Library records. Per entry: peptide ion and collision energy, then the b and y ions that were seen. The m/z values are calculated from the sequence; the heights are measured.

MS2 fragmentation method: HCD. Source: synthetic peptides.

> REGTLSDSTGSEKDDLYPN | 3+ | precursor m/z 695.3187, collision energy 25
133.061 22 y1
230.114 999 y2
286.151 14 b2
343.172 6 b3
380.185 3 b7^2
393.177 54 y3
444.220 20 b4
557.304 56 b5
644.336 35 b6
674.821 7 b13^2
732.334 32 b14^2
759.363 62 b7
789.848 88 b15^2
846.390 205 b16^2
846.395 205 b8
864.410 4 y7
871.392 50 y16^2
927.921 481 b17^2
947.443 62 b9
1004.464 30 b10
1080.484 4 y9
1091.496 31 b11
1137.506 9 y10
1220.539 77 b12
1238.554 12 y11
1348.634 10 b13
1463.661 4 b14

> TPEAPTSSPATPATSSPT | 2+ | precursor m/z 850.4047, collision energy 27
120.066 4 y1
199.108 87 b2
217.118 999 y2
304.150 119 y3
328.150 33 b3
391.182 18 y4
399.187 94 b4
492.230 29 y5
496.240 18 b5
563.267 4 y6
597.288 26 b6
660.320 242 y7
684.320 29 b7
761.368 30 y8
771.352 109 b8
832.405 38 y9
929.457 60 y10
939.442 88 b10
1016.490 10 y11
1040.490 329 b11
1208.579 55 b13
1301.622 16 y14
1309.627 36 b14
1396.659 23 b15
1483.691 97 b16

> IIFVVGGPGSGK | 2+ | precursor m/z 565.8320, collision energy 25
147.113 4 y1
204.134 26 y2
227.175 537 b2
291.166 13 y3
329.680 17 y8^2
348.188 2 y4
374.244 314 b3
379.214 5 y9^2
445.241 51 y5
452.748 140 y10^2
473.312 192 b4
502.262 123 y6
509.290 18 y11^2
559.283 607 y7
572.381 68 b5
629.402 21 b6
658.352 658 y8
686.424 7 b7
757.420 301 y9
840.498 3 b9
904.489 999 y10
927.530 6 b10
1017.573 39 y11